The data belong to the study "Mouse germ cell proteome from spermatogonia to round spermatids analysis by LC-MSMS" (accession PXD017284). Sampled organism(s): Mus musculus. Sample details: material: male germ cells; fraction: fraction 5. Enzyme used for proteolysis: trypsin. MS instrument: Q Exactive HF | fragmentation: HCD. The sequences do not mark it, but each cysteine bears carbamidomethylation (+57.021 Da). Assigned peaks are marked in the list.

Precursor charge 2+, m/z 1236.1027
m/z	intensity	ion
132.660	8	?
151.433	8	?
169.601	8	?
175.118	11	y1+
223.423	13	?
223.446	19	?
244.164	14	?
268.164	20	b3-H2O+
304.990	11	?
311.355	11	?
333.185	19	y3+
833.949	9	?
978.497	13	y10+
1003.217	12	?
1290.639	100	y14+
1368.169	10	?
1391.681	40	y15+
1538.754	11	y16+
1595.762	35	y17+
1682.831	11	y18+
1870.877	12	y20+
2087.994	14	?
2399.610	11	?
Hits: {"ATLVESSTSGFTPSGAGASVSMIASR": "highly likely"}
PTMs: none | Precursor mass error: -4.1 ppm | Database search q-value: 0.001 | Organism: Mus musculus